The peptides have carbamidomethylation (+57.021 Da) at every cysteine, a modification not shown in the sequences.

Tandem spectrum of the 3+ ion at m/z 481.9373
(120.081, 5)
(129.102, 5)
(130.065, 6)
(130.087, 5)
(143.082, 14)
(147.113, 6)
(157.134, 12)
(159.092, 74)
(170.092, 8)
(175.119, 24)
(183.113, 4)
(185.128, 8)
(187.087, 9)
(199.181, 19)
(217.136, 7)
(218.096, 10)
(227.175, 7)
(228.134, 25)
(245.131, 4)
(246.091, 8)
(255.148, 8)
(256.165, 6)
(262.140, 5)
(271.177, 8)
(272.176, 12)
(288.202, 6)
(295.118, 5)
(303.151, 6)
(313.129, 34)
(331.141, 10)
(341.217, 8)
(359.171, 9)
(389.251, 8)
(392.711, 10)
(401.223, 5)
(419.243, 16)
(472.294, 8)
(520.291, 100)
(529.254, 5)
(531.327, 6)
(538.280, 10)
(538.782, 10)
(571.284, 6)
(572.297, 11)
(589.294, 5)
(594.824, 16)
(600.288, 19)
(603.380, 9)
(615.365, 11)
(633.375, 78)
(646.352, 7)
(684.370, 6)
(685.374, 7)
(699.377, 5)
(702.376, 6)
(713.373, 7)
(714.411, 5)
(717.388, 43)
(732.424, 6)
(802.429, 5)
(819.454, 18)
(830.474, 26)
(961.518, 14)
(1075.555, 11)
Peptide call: AAILNMIADRIDK
Estimated probability: 99%
Next best: none close
Calculated monoisotopic mass: 1442.7915 Da | Error: -1.0 ppm | Matched intensity: 21% | Bond coverage: 10 of 12 | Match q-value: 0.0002 | Species: Mycobacterium tuberculosis
Peak labels:
ion	m/z
y1-18	129.102
y1-17	130.087
b2	143.082
y1	147.113
b3	256.165
y2	262.140
y4	531.327
y9^2	538.280
y9^2 iso1	538.782
y10^2	594.824
y5	646.352
y6-18	699.377
y6	717.388
y7	830.474
y8	961.518
y9	1075.555
Another precursor seems to contribute: GSWLTMIR/2 at m/z 482.26, with y1 175.119, y2 288.202, b3 331.141, y3 419.243, y4 520.291, y5 633.375, y6 819.454

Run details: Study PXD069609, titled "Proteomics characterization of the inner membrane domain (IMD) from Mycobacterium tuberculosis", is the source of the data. Sampled organism(s): Mycobacterium tuberculosis TBR27. Sample details: material: inner membrane domain fraction; medium: Middlebrook 7H9 with OADC. Protein digestion was performed with trypsin. Measurements were performed with Q Exactive as the instrument.